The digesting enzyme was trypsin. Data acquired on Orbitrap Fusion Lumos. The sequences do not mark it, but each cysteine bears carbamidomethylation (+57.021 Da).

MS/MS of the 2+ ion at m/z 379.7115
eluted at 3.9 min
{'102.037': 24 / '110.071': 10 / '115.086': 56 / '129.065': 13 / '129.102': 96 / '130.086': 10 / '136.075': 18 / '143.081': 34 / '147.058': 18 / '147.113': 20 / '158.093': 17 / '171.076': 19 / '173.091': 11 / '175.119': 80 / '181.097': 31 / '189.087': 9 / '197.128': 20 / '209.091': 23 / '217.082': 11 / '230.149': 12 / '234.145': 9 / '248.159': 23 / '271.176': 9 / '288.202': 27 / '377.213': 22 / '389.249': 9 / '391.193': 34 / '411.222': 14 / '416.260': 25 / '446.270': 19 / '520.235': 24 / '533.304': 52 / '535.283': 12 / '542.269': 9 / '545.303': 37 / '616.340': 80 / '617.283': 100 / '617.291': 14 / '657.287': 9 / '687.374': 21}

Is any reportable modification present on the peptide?
Nope.

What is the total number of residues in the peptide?
The peptide is 7 residues long.

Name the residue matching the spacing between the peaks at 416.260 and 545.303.
Subtraction gives 129.043, which matches the residue mass of glutamate (E) (129.043).

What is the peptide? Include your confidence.
AAAEQLR
Reliability: 99%

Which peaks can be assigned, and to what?
115.086,a2
143.081,b2
158.093,y1-NH3
175.119,y1
271.176,y2-NH3
288.202,y2
416.260,y3
545.303,y4
616.340,y5
687.374,y6

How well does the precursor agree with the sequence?
The deviation from the calculated m/z of 379.7114 is +0.3 ppm.

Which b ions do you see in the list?
b2.

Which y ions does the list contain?
y1, y2, y3, y4, y5 and y6.

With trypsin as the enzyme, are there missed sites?
None.